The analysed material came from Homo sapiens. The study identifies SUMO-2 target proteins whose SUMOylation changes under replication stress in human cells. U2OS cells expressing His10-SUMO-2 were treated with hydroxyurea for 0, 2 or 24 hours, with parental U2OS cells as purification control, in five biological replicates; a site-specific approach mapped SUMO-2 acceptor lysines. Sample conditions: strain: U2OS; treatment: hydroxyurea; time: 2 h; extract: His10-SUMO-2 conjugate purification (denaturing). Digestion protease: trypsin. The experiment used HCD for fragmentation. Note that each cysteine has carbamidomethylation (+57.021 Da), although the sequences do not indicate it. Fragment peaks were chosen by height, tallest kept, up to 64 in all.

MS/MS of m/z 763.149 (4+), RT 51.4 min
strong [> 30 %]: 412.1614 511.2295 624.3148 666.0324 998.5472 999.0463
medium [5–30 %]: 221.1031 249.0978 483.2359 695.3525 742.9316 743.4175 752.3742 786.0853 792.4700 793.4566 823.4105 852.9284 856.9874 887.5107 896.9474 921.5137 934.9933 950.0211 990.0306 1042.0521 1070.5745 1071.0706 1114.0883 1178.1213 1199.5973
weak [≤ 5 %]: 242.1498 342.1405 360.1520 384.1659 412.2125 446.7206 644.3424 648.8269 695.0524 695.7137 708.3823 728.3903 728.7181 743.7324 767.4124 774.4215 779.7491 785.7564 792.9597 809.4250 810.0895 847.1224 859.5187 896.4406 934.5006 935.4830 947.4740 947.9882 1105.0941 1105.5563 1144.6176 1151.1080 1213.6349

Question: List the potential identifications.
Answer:
  [Gln->pyro-Glu]-QHYVLAGASGSPGEEVAIRPSTAPRSVTTK: 99%

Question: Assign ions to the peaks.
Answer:
  221.1031 a2+
  242.1498 int LAG
  249.0978 b2+
  384.1659 a3+
  412.1614 b3+
  412.2125 b8++
  446.7206 b9-H2O++
  483.2359 a4+
  511.2295 b4+
  624.3148 b5+
  666.0324 y19+++
  695.0524 y20+++
  695.3525 b6+
  742.9316 y14++
  752.3742 b7+
  785.7564 y24+++
  786.0853 y24+++ 13C
  792.4700 y15++
  809.4250 y25+++
  823.4105 b8+
  847.1224 y26+++
  856.9874 y16++
  921.5137 y17++
  934.5006 y28+++
  950.0211 y18++
  990.0306 y19-NH3++
  998.5472 y19++
  999.0463 y19++ 13C
  1042.0521 y20++
  1070.5745 y21++
  1071.0706 y21++ 13C
  1105.0941 y22-H2O++
  1114.0883 y22++
  1178.1213 y24++
  1213.6349 y25++

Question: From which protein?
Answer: Huntingtin-interacting protein 1-related protein (HIP1R, O75146), residues 1007 to 1036.

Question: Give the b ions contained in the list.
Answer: b2, b3, b4, b5, b6, b7 and b8.

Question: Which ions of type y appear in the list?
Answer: y14, y15, y16, y17, y18, y19, y20, y21, y22, y24, y25, y26 and y28.

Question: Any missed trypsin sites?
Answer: Count: 1. Location: after R25.